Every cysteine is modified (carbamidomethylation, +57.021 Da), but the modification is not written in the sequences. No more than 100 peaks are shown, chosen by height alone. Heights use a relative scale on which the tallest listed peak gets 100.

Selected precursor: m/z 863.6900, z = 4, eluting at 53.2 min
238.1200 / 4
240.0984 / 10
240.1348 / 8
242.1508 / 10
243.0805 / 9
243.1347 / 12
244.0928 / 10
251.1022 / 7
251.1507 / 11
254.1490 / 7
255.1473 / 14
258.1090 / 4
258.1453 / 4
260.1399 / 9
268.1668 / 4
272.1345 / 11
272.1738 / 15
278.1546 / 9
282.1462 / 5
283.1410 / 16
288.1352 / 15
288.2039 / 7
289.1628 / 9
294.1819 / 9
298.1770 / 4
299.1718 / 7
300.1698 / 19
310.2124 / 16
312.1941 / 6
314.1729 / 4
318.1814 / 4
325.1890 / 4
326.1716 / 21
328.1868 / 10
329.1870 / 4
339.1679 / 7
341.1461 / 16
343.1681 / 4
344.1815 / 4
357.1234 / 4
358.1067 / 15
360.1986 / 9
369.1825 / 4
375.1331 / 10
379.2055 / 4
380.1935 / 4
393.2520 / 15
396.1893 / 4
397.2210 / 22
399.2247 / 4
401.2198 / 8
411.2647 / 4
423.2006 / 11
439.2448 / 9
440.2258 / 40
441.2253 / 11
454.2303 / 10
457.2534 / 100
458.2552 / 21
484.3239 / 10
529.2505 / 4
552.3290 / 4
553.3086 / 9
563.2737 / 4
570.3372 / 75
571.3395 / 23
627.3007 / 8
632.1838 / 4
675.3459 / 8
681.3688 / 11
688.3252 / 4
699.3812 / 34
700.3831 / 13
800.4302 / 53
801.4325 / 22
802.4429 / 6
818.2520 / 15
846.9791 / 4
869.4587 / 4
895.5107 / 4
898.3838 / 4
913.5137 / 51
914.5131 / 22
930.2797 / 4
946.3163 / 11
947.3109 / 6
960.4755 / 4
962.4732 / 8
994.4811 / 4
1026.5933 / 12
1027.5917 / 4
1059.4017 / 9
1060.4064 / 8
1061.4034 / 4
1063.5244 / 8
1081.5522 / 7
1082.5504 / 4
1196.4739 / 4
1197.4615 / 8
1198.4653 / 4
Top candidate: QMDCNWELHKEVGTTPIVTWLLTEIPAGGR
Estimated probability: 90%
PTMs: only the fixed ones; Monoisotopic mass: 3450.7064 Da; Error: +7.1 ppm; Matched intensity: 67%; Bonds covered: 9 of 29; Taxon: Homo sapiens; Precursor neutral mass: 3450.731 Da
Ion assignments: 240.1348 -> internal KE-H2O | 243.0805 -> b2-NH3 | 243.1347 -> internal EL | 251.1507 -> internal LH | 258.1453 -> internal KE | 260.1399 -> internal TW-CO | 272.1345 -> y3-NH3 | 283.1410 -> internal PAGG | 288.1352 -> internal TW | 289.1628 -> y3 | 294.1819 -> internal TPI-H2O | 300.1698 -> internal WL | 310.2124 -> internal PIV | 312.1941 -> internal TPI | 326.1716 -> internal LTE-H2O | 344.1815 -> internal LTE | 357.1234 -> b3-H2O | 358.1067 -> b3-NH3 | 360.1986 -> y4 | 375.1331 -> b3 | 380.1935 -> internal ELH | 401.2198 -> internal TWL | 411.2647 -> internal TPIV | 440.2258 -> y5-NH3 | 441.2253 -> y5-NH3 M+1 | 457.2534 -> y5 | 458.2552 -> y5 M+1 | 553.3086 -> y6-NH3 | 570.3372 -> y6 | 571.3395 -> y6 M+1 | 632.1838 -> b5-NH3 | 681.3688 -> y7-H2O | 699.3812 -> y7 | 700.3831 -> y7 M+1 | 800.4302 -> y8 | 801.4325 -> y8 M+1 | 802.4429 -> y8 M+2 | 895.5107 -> y9-H2O | 913.5137 -> y9 | 914.5131 -> y9 M+1 | 946.3163 -> b7-H2O | 1026.5933 -> y10 | 1027.5917 -> y10 M+1 | 1059.4017 -> b8-H2O | 1060.4064 -> b8-H2O M+1 | 1061.4034 -> b8-H2O M+2 | 1196.4739 -> b9-H2O

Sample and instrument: Species sampled: Homo sapiens. Experimental condition: material: urinary exosomes. Proteins were proteolysed with trypsin. Spectra were acquired by HCD fragmentation.